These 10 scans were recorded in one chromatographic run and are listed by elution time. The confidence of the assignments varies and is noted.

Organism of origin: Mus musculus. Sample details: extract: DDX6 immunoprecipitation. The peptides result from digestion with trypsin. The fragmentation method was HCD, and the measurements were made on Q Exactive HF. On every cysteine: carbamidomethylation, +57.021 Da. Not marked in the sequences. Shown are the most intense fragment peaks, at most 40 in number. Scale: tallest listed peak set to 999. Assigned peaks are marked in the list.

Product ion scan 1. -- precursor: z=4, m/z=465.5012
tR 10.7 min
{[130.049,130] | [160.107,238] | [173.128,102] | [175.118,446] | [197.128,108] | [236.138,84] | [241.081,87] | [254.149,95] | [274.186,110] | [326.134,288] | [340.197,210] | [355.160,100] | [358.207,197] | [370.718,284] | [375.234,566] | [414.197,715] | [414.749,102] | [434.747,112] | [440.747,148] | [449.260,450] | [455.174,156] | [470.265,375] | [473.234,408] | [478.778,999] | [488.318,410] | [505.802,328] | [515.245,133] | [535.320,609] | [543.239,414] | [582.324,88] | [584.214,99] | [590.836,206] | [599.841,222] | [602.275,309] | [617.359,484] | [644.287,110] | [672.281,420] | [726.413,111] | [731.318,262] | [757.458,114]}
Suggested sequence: unidentified
Neutral mass: 1857.976 Da

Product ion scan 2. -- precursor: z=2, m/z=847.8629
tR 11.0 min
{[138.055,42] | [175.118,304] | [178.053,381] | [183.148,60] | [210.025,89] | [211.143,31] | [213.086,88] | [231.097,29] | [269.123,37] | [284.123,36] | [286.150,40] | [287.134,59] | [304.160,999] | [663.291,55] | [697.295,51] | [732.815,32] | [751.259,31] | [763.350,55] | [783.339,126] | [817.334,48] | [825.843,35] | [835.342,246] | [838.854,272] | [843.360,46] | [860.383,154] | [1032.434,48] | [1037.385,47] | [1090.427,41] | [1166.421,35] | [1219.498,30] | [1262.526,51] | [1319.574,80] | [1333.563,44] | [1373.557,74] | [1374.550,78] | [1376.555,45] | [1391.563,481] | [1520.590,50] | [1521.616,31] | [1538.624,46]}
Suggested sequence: no reliable match
Neutral mass: 1693.711 Da

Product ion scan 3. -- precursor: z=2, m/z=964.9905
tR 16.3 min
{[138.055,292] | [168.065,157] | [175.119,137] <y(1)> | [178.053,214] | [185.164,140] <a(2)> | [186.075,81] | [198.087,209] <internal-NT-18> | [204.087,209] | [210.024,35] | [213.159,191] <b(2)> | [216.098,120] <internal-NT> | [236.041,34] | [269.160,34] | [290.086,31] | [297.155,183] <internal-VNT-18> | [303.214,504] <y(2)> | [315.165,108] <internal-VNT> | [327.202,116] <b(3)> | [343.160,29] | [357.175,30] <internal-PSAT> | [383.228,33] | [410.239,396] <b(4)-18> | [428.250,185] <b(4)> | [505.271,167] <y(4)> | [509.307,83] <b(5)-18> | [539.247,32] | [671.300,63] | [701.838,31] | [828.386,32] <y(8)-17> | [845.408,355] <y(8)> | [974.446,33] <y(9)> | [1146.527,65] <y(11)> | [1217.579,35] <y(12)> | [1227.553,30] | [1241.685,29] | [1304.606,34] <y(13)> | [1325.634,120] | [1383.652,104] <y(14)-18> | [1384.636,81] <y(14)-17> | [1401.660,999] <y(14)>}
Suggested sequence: LVNTVPSATAEPAGDSDKR selected as M+1
Estimated probability: 99%
Modifications: none | Theoretical neutral mass: 1926.9647 Da | Cleavages seen: 12 of 18 | Source protein: Probable cysteine--tRNA ligase, mitochondrial (Cars2, G3X975) | Taxon: Mus musculus | Neutral mass: 1927.966 Da (M+1 peak)

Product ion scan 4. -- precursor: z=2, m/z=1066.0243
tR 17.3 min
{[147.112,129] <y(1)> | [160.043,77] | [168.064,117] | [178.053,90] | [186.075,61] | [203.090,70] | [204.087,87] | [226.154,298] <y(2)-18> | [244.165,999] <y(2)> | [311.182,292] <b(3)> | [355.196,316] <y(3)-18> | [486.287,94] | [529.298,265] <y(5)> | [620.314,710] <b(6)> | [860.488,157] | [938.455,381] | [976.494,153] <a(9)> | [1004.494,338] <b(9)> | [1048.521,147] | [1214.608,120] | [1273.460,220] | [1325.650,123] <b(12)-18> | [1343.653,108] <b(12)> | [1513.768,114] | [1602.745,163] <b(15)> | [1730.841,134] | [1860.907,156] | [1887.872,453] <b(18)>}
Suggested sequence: GPRPPN(deam)QQQPIEGSDGVEPK
Estimated probability: 85%
Modifications: deamidation on N6 | Theoretical neutral mass: 2130.0342 Da | Error: -0.1 ppm | Cleavages seen: 7 of 19 | Source protein: Y-box-binding protein 2 (Ybx2, Q9Z2C8) | Taxon: Mus musculus | Neutral mass: 2130.034 Da

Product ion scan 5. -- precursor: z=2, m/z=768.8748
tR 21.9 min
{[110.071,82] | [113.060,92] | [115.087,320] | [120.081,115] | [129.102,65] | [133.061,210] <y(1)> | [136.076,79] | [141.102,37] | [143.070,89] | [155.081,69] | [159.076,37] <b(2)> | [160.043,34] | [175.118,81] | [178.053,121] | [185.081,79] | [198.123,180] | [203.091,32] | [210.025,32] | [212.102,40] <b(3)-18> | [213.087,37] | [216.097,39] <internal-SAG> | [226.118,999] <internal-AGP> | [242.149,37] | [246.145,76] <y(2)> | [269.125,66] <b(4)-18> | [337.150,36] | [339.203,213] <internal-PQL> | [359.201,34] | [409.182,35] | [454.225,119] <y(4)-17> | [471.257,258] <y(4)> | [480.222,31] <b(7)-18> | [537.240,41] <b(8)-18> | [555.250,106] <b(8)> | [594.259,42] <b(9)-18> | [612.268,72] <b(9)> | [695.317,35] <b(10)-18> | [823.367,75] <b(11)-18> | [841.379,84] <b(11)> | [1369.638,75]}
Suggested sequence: ASAGPGGGGTQPQPQLN
Estimated probability: 90%
Modifications: none | Theoretical neutral mass: 1535.7328 Da | Error: +1.4 ppm | Cleavages seen: 7 of 16 | Source protein: Probable ATP-dependent RNA helicase DDX6 (Ddx6, P54823) | Taxon: Mus musculus | Neutral mass: 1535.735 Da

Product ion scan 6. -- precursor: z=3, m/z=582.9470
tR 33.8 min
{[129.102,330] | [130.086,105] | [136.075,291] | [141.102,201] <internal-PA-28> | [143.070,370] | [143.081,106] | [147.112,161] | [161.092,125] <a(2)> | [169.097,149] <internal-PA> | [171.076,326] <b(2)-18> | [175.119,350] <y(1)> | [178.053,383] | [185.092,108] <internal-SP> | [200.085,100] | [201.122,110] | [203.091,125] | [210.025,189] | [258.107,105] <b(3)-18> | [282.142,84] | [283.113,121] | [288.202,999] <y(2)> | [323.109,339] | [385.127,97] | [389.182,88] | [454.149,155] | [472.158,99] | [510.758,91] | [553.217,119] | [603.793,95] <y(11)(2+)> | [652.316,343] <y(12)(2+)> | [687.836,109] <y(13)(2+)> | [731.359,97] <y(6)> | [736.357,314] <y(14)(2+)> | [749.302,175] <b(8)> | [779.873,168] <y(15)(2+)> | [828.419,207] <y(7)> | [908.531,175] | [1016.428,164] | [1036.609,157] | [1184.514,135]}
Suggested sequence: STSPAPADVAPAQEDLR and a sodium ion in place of a proton (+21.982 Da), position not fixed by the fragments
Estimated probability: 90%
Source protein: Ras GTPase-activating protein-binding protein 1 (G3bp1, P97855) | Taxon: Mus musculus | Neutral mass: 1745.819 Da

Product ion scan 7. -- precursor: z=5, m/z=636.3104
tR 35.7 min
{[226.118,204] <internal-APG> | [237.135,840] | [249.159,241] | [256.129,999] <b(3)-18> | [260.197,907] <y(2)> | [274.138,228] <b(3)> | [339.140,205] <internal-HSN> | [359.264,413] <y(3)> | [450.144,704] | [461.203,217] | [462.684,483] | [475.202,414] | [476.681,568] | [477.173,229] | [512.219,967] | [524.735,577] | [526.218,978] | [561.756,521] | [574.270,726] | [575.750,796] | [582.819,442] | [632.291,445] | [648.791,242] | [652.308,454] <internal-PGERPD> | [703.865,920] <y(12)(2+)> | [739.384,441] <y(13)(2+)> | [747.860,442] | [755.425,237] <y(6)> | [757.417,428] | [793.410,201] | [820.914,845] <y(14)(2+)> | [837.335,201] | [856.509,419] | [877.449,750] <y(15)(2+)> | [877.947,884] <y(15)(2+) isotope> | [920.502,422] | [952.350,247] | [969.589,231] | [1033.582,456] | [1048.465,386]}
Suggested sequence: SSVVDDM(ox)VHSNHVLYAPGERPDHCVVIK selected as M+1
Estimated probability: 85%
Modifications: oxidation on M7 | Theoretical neutral mass: 3175.5179 Da | Cleavages seen: 8 of 27 | Source protein: Inositol-3-phosphate synthase 1 (Isyna1, Q9JHU9) | Taxon: Mus musculus | Neutral mass: 3176.516 Da (M+1 peak)

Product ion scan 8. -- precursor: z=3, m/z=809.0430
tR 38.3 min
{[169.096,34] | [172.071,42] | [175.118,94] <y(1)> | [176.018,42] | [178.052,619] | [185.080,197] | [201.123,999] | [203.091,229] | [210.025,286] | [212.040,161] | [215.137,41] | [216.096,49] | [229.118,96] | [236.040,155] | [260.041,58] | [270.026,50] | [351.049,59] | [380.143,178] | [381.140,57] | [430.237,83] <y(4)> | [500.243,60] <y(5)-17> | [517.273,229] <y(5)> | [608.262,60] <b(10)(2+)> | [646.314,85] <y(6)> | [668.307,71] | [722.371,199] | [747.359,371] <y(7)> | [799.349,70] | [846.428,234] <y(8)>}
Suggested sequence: LKESDHEFDNFSQVTESPTGR selected as M+2
Estimated probability: 90%
Modifications: none | Theoretical neutral mass: 2422.1037 Da | Cleavages seen: 7 of 20 | Source protein: PAN2-PAN3 deadenylation complex catalytic subunit Pan2 (Pan2, Q8BGF7) | Taxon: Mus musculus | Neutral mass: 2424.107 Da (M+2 peak)

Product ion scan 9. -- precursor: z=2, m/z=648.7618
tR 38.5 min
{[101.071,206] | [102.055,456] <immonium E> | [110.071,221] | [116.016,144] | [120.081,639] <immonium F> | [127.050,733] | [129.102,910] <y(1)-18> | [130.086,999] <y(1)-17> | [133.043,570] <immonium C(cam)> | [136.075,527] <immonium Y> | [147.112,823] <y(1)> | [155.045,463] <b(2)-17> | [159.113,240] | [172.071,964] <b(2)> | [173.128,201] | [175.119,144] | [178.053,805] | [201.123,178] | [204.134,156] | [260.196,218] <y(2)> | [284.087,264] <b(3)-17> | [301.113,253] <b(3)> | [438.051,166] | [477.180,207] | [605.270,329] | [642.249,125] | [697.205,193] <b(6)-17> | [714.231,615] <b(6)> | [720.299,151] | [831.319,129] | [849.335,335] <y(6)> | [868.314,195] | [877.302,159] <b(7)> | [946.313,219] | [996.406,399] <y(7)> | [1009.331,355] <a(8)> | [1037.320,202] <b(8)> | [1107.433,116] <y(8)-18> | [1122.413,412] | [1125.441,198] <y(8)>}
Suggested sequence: GNEFEDYCLK + a sodium ion in place of a proton (+21.982 Da) (site open)
Estimated probability: 90%
Source protein: Probable ATP-dependent RNA helicase DDX6 (Ddx6, P54823) | Taxon: Mus musculus | Neutral mass: 1295.509 Da

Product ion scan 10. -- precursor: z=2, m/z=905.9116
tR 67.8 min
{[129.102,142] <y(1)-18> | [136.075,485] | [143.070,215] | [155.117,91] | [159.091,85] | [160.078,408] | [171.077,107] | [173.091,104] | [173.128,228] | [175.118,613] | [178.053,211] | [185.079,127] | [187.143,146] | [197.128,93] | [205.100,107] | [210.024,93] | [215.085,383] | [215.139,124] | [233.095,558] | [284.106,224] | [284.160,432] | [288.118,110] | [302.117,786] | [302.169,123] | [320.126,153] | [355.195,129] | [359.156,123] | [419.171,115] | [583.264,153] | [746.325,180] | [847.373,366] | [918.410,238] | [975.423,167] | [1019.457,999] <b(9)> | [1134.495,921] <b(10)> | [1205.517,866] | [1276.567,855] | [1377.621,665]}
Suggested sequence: SSSREKQSEDTNPESK selected as M+2
Estimated probability: 25%
Close rivals: ATDATPMPPPPSCPSER - 10%; SSSREKQSEDTN(deam)PESK selected as M+1 - 10%
Neutral mass: 1809.809 Da (M+2 peak)